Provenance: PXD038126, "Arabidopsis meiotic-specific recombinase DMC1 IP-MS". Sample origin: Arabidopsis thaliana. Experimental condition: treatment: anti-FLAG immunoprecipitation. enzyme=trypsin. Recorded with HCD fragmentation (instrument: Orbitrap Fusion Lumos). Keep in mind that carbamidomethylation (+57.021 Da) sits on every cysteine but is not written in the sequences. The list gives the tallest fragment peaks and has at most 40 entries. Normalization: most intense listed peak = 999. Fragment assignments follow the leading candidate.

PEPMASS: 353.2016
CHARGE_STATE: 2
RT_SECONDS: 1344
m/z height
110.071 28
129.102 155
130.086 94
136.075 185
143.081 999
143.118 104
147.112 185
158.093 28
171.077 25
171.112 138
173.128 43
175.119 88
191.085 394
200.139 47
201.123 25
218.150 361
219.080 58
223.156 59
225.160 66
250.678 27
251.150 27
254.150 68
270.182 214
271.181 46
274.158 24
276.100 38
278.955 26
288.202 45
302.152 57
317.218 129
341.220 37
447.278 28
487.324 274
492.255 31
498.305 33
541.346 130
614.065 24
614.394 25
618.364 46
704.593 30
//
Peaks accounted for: 147.112 [y1], 218.150 [y2], 317.218 [y3], 487.324 [y5], 618.364 [y6], 219.080 [b2], 276.100 [b3], 129.102 [y1-H2O], 130.086 [y1-NH3], 200.139 [y2-H2O], 201.123 [y2-NH3], 191.085 [a2], 270.182 [internal GLV], 302.152 [internal MGL], 341.220 [internal GLVA]
Ranking:
1. SMGLVAK [near certain]
Theoretical neutral mass: 704.3891 Da
Intensity explained: 48%
Bond coverage: 6 of 6
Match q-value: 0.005
Neutral mass: 704.389 Da
Order not fixed by the main ion series: none